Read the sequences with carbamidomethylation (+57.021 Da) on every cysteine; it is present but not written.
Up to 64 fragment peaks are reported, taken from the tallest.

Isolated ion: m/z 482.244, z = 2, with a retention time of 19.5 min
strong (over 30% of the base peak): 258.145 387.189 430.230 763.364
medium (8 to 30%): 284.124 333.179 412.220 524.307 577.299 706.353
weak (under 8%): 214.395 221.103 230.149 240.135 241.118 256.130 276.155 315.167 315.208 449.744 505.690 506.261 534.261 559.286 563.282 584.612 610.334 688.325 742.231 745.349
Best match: K[Lactyl]GEFPGEK
How sure: 90%
Modifications: lactylation on K1; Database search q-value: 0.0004; Protein match: General transcription factor 3C polypeptide 1 (GTF3C1, Q12789); Protein's organism: Homo sapiens; Measured neutral mass: 962.473 Da
Peak annotations: y2 276.155 | y3 333.179 | y4 430.230 | y5 577.299 | y7 763.364 | b2 258.145 | b3 387.189 | b4 534.261 | b6 688.325 | y3-H2O 315.167 | y4-H2O 412.220 | y5-H2O 559.286 | y7-H2O 745.349 | b2-H2O 240.135 | b2-NH3 241.118 | a2 230.149 | a4 506.261 | PGE internal 284.124

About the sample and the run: The sample was obtained from Homo sapiens. The sample: strain: HepG2; material: cells; health: hepatoblastoma; genotype: SIRT1 knockout; extract: lysine lactylation peptide enrichment (pan anti-Kla). Digest: trypsin. Instrument: Q Exactive HF (fragmentation by HCD).